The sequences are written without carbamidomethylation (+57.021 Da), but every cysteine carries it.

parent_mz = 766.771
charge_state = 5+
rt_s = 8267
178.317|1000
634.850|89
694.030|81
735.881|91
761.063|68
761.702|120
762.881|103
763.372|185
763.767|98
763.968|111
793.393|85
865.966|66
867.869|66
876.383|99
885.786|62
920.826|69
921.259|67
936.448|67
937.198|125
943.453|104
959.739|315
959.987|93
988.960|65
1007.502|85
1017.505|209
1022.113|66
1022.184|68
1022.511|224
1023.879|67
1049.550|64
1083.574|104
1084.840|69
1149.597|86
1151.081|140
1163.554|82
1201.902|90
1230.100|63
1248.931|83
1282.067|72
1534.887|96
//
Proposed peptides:
1. AQGVKPLGEEGKGDSDWVLLDM[Oxidation]DDVIVHMMTSNAR (20%)
2. AQGVKPLGEEGKGDSDWVLLDMDDVIVHM[Oxidation]MTSNAR (20%)
3. AQGVKPLGEEGKGDSDWVLLDMDDVIVHMM[Oxidation]TSNAR (15%)
These differ only in where the modification sits.
Observed mass: 3828.819 Da
Peak identities, assuming the first: 988.960: y17²⁺; 867.869: z15²⁺; 1282.067: z22²⁺; 694.030: b20³⁺; 1007.502: b28³⁺; 1083.574: c11; 634.850: c13²⁺; 735.881: c15²⁺; 793.393: c16²⁺; 763.372: precursor-NH3⁵⁺

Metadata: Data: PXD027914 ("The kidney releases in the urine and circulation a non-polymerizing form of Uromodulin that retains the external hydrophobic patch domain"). Recorded for this sample: organism: Homo sapiens; method: Orbitrap Fusion Lumos, trypsin digest, EThcD. Protein cleavage by trypsin. Fragmentation was done with EThcD.